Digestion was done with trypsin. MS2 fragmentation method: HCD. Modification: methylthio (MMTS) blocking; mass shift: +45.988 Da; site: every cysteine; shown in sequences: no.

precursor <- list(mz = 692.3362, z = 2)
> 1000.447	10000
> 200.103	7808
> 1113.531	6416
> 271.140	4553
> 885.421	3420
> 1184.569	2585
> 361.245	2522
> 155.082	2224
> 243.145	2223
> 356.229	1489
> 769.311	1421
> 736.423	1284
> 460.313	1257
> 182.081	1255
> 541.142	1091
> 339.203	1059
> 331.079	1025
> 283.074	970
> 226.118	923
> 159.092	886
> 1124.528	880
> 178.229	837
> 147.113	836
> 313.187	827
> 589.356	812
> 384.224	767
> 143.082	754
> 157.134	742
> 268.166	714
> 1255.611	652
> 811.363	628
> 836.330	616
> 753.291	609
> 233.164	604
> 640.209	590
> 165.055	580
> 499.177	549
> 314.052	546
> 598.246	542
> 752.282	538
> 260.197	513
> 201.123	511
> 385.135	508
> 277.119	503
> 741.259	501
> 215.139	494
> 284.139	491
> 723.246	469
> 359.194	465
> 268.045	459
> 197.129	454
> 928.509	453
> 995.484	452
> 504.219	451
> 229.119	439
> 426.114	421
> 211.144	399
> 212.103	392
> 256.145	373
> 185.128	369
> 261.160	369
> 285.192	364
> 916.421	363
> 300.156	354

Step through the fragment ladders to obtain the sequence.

The uncharged mass of the precursor at m/z 692.3362 (2+) is 1382.658 Da.

y fragments, read from the C-terminus, starting with one water and one proton (19.018):
y1 147.113: +128.095 = K
y2 260.197: +113.084 = L/I
y3 361.245: +101.048 = T
y4 460.313: +99.068 = V
y5 589.356: +129.043 = E
y6 736.423: +147.067 = F
y7 885.421: +148.998 = C(+45.99)
y8 1000.447: +115.026 = D
y9 1113.531: +113.084 = L/I
y10 1184.569: +71.038 = A
y11 1255.611: +71.042 = A
Beyond the last y ion, up to the whole peptide (MH+): 128.05 = a gap that may be Q, or A + G (this step gives no order)

Beginning at a proton (1.007), read the b ions from the N-terminus:
b ion 200.103: +199.096 = a gap that may be A + Q (this step gives no order)
b ion 271.140: +71.037 = A
b ion 384.224: +113.084 = L/I

From these steps alone: [gap 128.05]AALDCFEVTLK. Read L as L or I.

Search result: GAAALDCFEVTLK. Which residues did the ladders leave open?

128.05 = GA (calculated 128.059)
The whole peptide comes to 1382.657 Da, against 1382.658 measured.

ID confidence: confident, 99%
Peak annotations:
143.082,int(AA)
147.113,y1
157.134,int(AL-CO)
185.128,int(AL)
197.129,int(TL-H2O)
200.103,b3
201.123,int(VT)
215.139,int(TL)
229.119,int(LD)
243.145,a4
260.197,y2
271.140,b4
277.119,int(FE)
300.156,int(ALD)
356.229,a5
361.245,y3
384.224,b5
426.114,int(CFE)
460.313,y4
541.142,int(DCFE)
589.356,y5
736.423,y6
885.421,y7
1000.447,y8
1113.531,y9
1184.569,y10
1255.611,y11